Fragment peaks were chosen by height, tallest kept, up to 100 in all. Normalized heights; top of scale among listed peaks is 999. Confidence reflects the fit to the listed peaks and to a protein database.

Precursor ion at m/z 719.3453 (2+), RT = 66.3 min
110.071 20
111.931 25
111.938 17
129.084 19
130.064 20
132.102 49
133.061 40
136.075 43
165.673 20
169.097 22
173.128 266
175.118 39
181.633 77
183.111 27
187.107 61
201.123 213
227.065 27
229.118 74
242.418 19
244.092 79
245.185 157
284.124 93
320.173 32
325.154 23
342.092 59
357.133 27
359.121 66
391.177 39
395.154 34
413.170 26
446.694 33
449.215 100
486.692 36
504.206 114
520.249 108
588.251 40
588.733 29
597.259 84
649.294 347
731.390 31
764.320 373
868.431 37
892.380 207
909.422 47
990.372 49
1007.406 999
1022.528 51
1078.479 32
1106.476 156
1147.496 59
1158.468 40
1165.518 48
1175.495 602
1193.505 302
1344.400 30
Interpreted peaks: y1 at 132.10; immonium Y at 136.08; int. VS-H2O at 169.10; int. SL-CO at 173.13; int. SL-H2O at 183.11; int. VS at 187.11; int. SL at 201.12; int. DQ at 244.09; y2 at 245.19; b2 at 320.17; int. DQD at 359.12; b7^2 at 446.69; b3 at 449.22; b8^2 at 504.21; b4 at 520.25; b10-H2O^2 at 588.25; b10^2 at 597.26; b5 at 649.29; b6 at 764.32; b7 at 892.38; b8-NH3 at 990.37; b8 at 1007.41; a9 at 1078.48; b9 at 1106.48; a10 at 1165.52; b10-H2O at 1175.50; b10 at 1193.51
Sequences that fit: {"RYEAEDQDVSLL": 0.99}
Modified residues: none | Monoisotopic mass: 1436.6783 Da | Precursor mass error: -1.6 ppm | Neutral mass: 1436.676 Da | Residues the ladder does not order: R1-Y2

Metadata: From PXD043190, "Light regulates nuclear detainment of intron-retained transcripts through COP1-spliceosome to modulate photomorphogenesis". The origin of the sample is Arabidopsis thaliana. Sample details: genotype: DCS2 overexpression (YFP tag); treatment: immunoprecipitation bait DCS2 (YFP tag). Proteolysis was carried out with trypsin. Acquisition: HCD on Orbitrap Fusion.